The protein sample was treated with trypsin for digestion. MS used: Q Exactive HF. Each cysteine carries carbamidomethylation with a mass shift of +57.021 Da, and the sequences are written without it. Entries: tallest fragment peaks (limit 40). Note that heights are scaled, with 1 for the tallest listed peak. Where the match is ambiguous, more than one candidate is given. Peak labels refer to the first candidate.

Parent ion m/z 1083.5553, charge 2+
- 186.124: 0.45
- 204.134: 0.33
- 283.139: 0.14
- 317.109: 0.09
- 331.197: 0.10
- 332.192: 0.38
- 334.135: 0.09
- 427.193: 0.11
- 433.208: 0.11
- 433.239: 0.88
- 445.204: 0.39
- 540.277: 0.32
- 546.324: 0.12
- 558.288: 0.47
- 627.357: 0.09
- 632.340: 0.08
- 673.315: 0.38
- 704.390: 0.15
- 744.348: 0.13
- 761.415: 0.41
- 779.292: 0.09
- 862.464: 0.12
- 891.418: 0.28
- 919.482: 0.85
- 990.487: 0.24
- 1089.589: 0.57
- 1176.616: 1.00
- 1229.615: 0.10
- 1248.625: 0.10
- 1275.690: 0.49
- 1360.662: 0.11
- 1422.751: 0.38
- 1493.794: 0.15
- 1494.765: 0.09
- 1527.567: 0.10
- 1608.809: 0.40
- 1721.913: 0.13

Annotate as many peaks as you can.
y2 +GK = 204.134, y4 +GA = 332.192, y5 +T = 433.239, y6 +I = 546.324, y8 +GT = 704.390, y9 +G = 761.415, y10 +T = 862.464, y11 +G = 919.482, y13 +GI = 1089.589, y14 +S = 1176.616, y15 +V = 1275.690, y16 +F = 1422.751, y17 +A = 1493.794, y18 +D = 1608.809, y19 +I = 1721.913, b4 = 317.109, b5 +K = 445.204, b6 +I = 558.288, b7 +D = 673.315, b8 +A = 744.348, b9 +F = 891.418, b10 +V = 990.487, y2-H2O = 186.124, b5-H2O = 427.193, b6-H2O = 540.277, b13-H2O = 1229.615, internal DAFV = 433.208

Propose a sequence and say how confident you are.
GSDGKIDAFVSGIGTGGTITGAGK (99%)